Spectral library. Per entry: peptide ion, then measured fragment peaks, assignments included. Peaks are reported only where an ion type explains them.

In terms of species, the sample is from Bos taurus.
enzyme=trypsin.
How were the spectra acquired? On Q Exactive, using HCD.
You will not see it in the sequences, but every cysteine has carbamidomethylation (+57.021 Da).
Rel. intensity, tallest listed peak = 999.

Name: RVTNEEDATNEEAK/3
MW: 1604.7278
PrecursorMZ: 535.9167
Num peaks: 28
147.113 117 y(1)
216.097 69 int. TN
218.150 145 y(2)
227.068 66 int. ED-H2O
244.093 69 int. NE
245.078 79 int. ED
256.177 196 b(2)
292.146 63 b(5)-NH3++
300.659 66 b(5)++
329.183 75 y(3)-H2O
357.225 179 b(3)
471.270 525 b(4)
476.235 89 y(4)
572.315 194 a(5)
590.280 430 y(5)
600.313 999 b(5)
691.325 458 y(6)
712.334 90 b(6)-NH3
729.351 228 b(6)
744.351 70 y(7)-H2O
762.362 328 y(7)
826.358 72 b(7)-H2O
844.378 380 b(7)
859.382 151 y(8)-H2O
860.360 68 y(8)-NH3
877.391 568 y(8)
915.425 72 b(8)
1006.427 79 y(9)
Confidence: almost certain